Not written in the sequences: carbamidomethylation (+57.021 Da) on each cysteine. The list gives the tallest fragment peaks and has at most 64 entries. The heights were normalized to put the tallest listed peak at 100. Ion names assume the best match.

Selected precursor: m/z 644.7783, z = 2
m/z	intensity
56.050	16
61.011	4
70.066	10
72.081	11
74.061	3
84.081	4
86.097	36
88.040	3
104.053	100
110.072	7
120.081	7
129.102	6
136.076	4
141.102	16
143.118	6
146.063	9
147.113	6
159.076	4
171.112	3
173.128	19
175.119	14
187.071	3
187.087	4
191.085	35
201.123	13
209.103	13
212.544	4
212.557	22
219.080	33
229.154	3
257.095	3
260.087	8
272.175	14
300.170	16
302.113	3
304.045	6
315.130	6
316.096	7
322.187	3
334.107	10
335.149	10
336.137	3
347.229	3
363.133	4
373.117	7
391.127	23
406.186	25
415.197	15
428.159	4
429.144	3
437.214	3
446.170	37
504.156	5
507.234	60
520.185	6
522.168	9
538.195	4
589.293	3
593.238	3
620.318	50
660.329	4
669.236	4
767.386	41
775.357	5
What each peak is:
175.119 → y(1)
335.149 → y(2)
406.186 → y(3)
507.234 → y(4)
620.318 → y(5)
767.386 → y(6)
219.080 → b(2)
334.107 → b(3)
391.127 → b(4)
522.168 → b(5)
669.236 → b(6)
316.096 → b(3)-H2O
373.117 → b(4)-H2O
504.156 → b(5)-H2O
191.085 → a(2)
363.133 → a(4)
260.087 → int(SDG)
336.137 → int(GMF)
74.061 → imm T
86.097 → imm L/I
88.040 → imm D
104.053 → imm M
120.081 → imm F
Peptide matches:
* MSDGMFLTACR (prob. 99%)
Modifications: only the fixed ones
Formula: C52H85N15O17S3
Bonds covered: 9 of 10
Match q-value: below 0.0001
From protein: Isocitrate dehydrogenase [NAD] subunit 2, mitochondrial (CNAG_07363, J9VGW8)
Position in protein: 222-232
Species: Cryptococcus neoformans
Order not shown by the fragments: M1-S2

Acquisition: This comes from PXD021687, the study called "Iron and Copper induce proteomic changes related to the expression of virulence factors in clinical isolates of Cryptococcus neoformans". The sample was taken from Cryptococcus neoformans VNI. Conditions of this sample: strain: clinical isolate 2807 (VNI); material: cytoplasmic protein extract of yeast cells; medium: minimal medium. The proteins underwent trypsin digestion. Mass spectrometer: Q Exactive HF.